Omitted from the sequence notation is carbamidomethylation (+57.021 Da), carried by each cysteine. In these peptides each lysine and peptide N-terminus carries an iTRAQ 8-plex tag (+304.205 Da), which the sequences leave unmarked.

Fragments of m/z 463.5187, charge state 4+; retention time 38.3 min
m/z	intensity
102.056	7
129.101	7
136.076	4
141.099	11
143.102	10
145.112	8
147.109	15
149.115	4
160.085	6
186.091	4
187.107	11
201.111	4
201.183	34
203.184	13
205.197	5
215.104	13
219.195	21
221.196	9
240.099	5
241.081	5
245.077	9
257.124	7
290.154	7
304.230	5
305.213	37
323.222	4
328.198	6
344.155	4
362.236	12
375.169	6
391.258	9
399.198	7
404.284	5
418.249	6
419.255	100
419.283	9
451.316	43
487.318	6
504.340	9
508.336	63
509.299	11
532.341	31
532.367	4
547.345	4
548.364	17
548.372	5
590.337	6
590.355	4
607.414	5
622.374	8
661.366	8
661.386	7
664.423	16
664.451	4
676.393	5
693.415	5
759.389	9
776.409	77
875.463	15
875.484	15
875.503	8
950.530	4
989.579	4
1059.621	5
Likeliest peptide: NIEDVIAQGVGK (good, 90%)
PTMs: only the fixed ones; Cleavages seen: 9 of 11; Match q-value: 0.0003; Observed mass: 1850.046 Da; Residues the ladder does not order: I6-Q8
Fragment matches: y1+ 451.316, y2+ 508.336, y3+ 607.414, y4+ 664.423, b1+ 419.255, b2+ 532.341, b3+ 661.386, b4+ 776.409, b5+ 875.484, b4-NH3+ 759.389, a1+ 391.258, a2+ 504.340, int(DV-CO) 187.107, int(DV) 215.104, int(ED) 245.077, int(AQG) 257.124, immonium E 102.056, tag ion 305.213

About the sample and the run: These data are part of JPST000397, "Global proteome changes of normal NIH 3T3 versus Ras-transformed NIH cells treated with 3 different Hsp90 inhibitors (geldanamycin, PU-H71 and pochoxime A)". Sample: Mus musculus. Recorded for this sample: material: cultured fibroblast cells; time: 24 h treatment; medium: DMEM with 10% fetal bovine serum; mixed in run: normal NIH-3T3 and Ras-transformed NIH-3T3 cells treated with vehicle (DMSO), geldanamycin, PU-H71 or pochoxime A. Proteolysis: trypsin. The mass spectrometer used for acquisition was TripleTOF 5600.